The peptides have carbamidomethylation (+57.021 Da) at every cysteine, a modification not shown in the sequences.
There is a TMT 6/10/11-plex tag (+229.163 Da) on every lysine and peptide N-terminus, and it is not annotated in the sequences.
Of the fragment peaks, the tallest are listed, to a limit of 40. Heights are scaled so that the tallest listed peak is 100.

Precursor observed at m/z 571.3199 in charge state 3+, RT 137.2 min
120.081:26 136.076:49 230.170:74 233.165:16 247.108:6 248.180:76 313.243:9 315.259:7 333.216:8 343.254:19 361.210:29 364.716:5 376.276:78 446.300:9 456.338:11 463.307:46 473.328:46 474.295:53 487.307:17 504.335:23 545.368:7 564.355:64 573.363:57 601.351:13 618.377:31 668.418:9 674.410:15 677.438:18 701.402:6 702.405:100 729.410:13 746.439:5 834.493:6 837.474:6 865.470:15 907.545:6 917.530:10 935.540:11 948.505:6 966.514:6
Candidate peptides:
1) MLVEYTQNQK (very strong)
Elemental formula: C70[13C]8H128N16[15N]2O22S | Precursor error: -0.1 ppm | Source protein: Regulation of nuclear pre-mRNA domain-containing protein 1B (RPRD1B, Q9NQG5) | Observed mass: 1710.938 Da | Residues whose order the peaks leave open: none
Peaks accounted for:
136.076 → Y immonium
230.170 → cleaved tag
333.216 → a1
361.210 → b1
376.276 → y1
446.300 → a2
474.295 → b2
487.307 → y2-17
504.335 → y2
545.368 → a3
573.363 → b3
601.351 → y3-17
618.377 → y3
674.410 → a4
702.405 → b4
729.410 → y4-17
746.439 → y4
837.474 → a5
865.470 → b5
948.505 → b6-18
966.514 → b6
Apparently also in the isolation window: FLASVSTVLTSK, 3+, precursor 571.02. Ions: y2 463.307, y3 564.355, y4 677.438, b6 834.493, b7 935.540

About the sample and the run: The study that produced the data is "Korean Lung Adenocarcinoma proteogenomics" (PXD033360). The sample was sourced from Homo sapiens. Conditions of this sample: material: lung tissue; clinical group: never-smoker lung adenocarcinoma without EGFR or ALK alteration; extract: tryptic peptides, high-pH reversed-phase fraction, global proteome; fraction: 13. Cleaved with trypsin. Spectra were recorded on Q Exactive using HCD fragmentation.